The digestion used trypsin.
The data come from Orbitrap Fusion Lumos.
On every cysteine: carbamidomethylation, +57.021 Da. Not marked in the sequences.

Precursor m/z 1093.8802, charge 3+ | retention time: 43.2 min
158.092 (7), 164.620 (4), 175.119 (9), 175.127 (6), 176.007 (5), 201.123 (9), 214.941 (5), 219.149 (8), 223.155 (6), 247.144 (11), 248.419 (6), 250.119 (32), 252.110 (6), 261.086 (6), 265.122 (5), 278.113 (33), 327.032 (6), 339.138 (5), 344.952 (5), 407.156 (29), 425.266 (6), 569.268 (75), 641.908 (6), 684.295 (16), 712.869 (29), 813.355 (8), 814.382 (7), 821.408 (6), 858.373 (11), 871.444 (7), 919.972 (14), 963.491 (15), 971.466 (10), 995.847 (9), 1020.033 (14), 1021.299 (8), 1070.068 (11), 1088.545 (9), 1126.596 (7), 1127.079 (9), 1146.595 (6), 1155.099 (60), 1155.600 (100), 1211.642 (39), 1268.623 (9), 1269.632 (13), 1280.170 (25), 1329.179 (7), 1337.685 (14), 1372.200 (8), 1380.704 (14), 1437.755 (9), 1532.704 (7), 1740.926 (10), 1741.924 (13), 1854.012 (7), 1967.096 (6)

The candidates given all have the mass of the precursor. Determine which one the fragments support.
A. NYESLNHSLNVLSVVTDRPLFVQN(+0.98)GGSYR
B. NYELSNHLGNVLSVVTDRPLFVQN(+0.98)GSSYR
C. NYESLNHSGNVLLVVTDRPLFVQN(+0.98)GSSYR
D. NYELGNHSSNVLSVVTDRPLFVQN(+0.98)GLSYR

Candidate B.

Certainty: secure
Assignments:
  175.119 y1
  569.268 y5
  684.295 y6
  1268.623 y11
  712.869 y12(2+)
  919.972 y16(2+)
  963.491 y17(2+)
  1020.033 y18(2+)
  1126.596 y20(2+)
  1155.099 y21(2+)
  1211.642 y22(2+)
  1280.170 y23(2+)
  1380.704 y25(2+)
  278.113 b2
  407.156 b3
  858.373 b7
  971.466 b8
  158.092 y1-NH3
  1146.595 y21-NH3(2+)
  1372.200 y25-NH3(2+)
  261.086 b2-NH3
  250.119 a2
  201.123 int. LS
  219.149 int. FV-CO
  247.144 int. FV
  252.110 int. NH
  339.138 int. SNH
  1155.600 y21(2+) M+1
  1269.632 y11 M+1